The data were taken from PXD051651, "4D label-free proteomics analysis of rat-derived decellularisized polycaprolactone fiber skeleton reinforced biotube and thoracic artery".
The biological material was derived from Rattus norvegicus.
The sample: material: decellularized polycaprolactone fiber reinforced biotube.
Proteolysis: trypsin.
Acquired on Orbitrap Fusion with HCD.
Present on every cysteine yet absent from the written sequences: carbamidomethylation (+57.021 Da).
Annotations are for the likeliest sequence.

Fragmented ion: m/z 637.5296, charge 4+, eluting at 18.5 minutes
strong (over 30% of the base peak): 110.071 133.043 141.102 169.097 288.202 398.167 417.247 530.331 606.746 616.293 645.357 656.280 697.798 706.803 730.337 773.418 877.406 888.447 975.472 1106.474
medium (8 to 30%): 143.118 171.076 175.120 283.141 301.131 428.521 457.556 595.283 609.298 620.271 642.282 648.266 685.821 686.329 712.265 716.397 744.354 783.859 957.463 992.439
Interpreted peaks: y1 at 175.120 | y2 at 288.202 | y3 at 417.247 | y4 at 530.331 | y5 at 645.357 | y6 at 716.397 | y7 at 773.418 | y8 at 888.447 | y9 at 975.472 | b2 at 301.131 | b5 at 712.265 | b10^2+ at 606.746 | b11^2+ at 656.280 | b12^2+ at 706.803 | y9-H2O at 957.463 | b12-H2O^2+ at 697.798 | H immonium at 110.071 | C(cam) immonium at 133.043
Proposed peptides:
1. HYCNHKEDAGVTCSDGADLELR - 0.99
Elemental formula: C103H159N33O39S2
Calculated monoisotopic mass: 2546.0914 Da
Intensity explained: 57%
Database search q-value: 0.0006
Source protein: Scavenger receptor cysteine-rich type 1 protein M130 (Cd163, A0A0G2JVY2)
Stretches of unproven order: H1-Y2, C3-H5, K6-G10